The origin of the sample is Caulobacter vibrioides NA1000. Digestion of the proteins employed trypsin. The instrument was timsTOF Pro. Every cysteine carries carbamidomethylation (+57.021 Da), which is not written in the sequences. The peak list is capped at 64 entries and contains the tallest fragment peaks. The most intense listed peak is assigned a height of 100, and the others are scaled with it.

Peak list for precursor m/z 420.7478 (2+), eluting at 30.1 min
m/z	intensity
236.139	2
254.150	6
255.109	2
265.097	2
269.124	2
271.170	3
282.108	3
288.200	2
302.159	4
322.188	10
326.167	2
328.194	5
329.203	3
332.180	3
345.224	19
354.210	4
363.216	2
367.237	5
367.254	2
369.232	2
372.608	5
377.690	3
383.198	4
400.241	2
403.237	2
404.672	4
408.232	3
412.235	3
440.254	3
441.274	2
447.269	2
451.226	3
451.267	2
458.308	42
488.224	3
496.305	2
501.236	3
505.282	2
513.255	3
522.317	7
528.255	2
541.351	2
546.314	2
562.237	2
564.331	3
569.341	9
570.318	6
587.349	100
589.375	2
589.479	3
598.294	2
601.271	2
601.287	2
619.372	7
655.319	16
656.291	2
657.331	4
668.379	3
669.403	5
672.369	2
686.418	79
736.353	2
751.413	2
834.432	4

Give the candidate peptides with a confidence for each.
GPVELGLR
Chance of being right: 90%
Other contenders: none close

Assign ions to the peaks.
  236.139 b3-18
  254.150 b3
  288.200 y2
  328.194 y3-17
  345.224 y3
  412.235 precursor-17(2+)
  458.308 y4
  569.341 y5-18
  570.318 y5-17
  587.349 y5
  686.418 y6